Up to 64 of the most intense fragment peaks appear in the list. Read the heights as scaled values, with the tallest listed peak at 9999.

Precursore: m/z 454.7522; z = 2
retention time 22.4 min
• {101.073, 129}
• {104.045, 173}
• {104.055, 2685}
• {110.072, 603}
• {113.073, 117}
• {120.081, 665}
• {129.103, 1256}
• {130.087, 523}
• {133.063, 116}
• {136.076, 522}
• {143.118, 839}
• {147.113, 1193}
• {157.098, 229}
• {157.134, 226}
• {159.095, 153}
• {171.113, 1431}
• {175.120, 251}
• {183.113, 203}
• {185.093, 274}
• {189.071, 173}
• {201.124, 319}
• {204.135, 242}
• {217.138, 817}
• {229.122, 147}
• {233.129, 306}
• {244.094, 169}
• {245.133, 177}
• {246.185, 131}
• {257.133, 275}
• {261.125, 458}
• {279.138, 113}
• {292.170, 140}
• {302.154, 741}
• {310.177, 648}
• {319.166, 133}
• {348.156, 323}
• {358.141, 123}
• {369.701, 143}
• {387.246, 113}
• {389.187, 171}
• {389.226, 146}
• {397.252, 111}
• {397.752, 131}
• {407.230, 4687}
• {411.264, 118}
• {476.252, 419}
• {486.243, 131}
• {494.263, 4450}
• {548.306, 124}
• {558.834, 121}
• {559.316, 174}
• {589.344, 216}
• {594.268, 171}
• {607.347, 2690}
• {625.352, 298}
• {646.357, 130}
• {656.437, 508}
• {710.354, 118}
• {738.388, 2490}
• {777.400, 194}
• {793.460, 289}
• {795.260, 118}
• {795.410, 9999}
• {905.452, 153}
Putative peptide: LGMISPYK
Conf.: 0.99
Monoisotopic mass: 907.4837 Da; Error: +6.7 ppm; Matched intensity: 84%; Bond coverage: 7 of 7; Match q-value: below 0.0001; Measured neutral mass: 907.490 Da
Annotated peaks: 104.06 imm(M), 129.10 y1-H2O, 130.09 y1-NH3, 136.08 imm(Y), 143.12 a2, 147.11 y1, 157.10 int(SP-CO), 171.11 b2, 183.11 int(IS-H2O), 185.09 int(SP), 189.07 int(GM), 201.12 int(IS), 217.14 int(MI-CO), 233.13 int(PY-CO), 245.13 int(MI), 261.13 int(PY), 302.15 b3, 310.18 y2, 348.16 int(SPY), 369.70 y6++, 389.19 int(GMIS), 407.23 y3, 476.25 y4-H2O, 494.26 y4, 607.35 y5, 738.39 y6, 777.40 y7-H2O, 795.41 y7

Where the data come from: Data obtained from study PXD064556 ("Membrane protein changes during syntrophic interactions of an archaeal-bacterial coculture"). Species in the dataset: Nitratidesulfovibrio vulgaris str. Hildenborough and Methanococcus maripaludis S2. Sample details: material: whole cells; medium: CCMA medium, anaerobic, 37 °C; time: stationary phase. Proteolytic enzyme: trypsin. MS instrument: Orbitrap Exploris 480 | fragmentation: HCD.